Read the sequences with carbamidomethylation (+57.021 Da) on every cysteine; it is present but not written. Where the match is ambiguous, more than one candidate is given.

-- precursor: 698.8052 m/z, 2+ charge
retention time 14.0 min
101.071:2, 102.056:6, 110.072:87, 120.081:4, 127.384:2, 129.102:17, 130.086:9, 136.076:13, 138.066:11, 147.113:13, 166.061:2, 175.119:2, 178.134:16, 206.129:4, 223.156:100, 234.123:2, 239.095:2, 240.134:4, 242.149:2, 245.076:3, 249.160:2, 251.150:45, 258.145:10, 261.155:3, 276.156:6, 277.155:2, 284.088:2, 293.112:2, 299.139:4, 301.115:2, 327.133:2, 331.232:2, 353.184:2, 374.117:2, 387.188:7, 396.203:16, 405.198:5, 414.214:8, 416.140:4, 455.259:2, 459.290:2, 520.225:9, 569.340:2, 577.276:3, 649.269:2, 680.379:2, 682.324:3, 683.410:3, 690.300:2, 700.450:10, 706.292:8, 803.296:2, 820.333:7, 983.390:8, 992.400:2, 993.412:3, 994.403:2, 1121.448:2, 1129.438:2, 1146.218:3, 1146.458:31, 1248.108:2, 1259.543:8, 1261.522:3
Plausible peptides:
1. HIYYNGEDEEK (99%)
Chemical formula: C61H85N15O23
Calculated monoisotopic mass: 1395.5943 Da
Precursor neutral mass: 1395.596 Da
Order not shown by the fragments: none
Annotated peaks: 102.056 -> immonium E, 110.072 -> immonium H, 129.102 -> y1-H2O, 130.086 -> y1-NH3, 136.076 -> immonium Y, 147.113 -> y1, 223.156 -> a2, 245.076 -> int ED, 249.160 -> int IY-CO, 251.150 -> b2, 258.145 -> y2-H2O, 276.156 -> y2, 277.155 -> int IY, 299.139 -> int YY-CO, 301.115 -> int NGE, 327.133 -> int YY, 374.117 -> int EDE, 387.188 -> y3-H2O, 396.203 -> b3-H2O, 405.198 -> y3, 414.214 -> b3, 416.140 -> int NGED, 520.225 -> y4, 577.276 -> b4, 649.269 -> y5, 706.292 -> y6, 820.333 -> y7, 983.390 -> y8, 1121.448 -> b9, 1129.438 -> y9-NH3, 1146.458 -> y9, 1259.543 -> y10

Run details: The digestion used trypsin. The method of fragmentation was HCD.